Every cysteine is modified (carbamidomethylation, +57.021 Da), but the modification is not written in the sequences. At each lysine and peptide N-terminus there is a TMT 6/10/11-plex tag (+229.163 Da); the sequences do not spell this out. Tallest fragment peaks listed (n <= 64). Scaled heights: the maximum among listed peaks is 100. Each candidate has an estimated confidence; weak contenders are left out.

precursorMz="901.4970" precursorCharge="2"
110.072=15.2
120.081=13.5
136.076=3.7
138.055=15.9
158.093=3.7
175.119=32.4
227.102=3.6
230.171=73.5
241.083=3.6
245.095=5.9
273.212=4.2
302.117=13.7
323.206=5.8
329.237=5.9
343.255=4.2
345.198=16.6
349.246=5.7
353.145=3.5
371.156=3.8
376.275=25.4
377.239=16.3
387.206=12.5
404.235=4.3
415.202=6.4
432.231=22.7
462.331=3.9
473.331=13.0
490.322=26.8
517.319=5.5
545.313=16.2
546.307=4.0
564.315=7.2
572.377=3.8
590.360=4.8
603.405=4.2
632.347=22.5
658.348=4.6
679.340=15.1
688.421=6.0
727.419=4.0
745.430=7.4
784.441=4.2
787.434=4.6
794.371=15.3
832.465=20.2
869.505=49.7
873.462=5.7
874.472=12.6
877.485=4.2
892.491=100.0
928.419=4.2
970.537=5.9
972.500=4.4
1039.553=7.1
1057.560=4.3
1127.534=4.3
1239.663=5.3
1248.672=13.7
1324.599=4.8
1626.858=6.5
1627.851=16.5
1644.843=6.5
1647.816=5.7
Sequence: DSISLSP[Oxidation]EQLAQLR, favoured
Interpreted peaks:
892.491	precursor-H2O++
230.171	tag ion
175.119	y1
432.231	b2
632.347	b4
832.465	b6
345.198	b1
545.313	b3
745.430	b5
1039.553	y9-H2O
970.537	y8
517.319	a3
1239.663	y11-H2O
404.235	a2
1057.560	y9
727.419	b5-H2O
371.156	internal P[Oxidation]EQ
158.093	y1-NH3
353.145	internal P[Oxidation]EQ-H2O

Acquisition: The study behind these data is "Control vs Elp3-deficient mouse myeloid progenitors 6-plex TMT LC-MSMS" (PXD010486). Derived from Mus musculus. Conditions of this sample: material: bone marrow myeloid progenitor cells (Lineage- Sca1- Kit+); genotypes mixed: control (Elp3 floxed) and Elp3-deficient (Elp3 floxed vav-iCre), 3 each. Peptides were generated by digestion with trypsin. The data come from Q Exactive.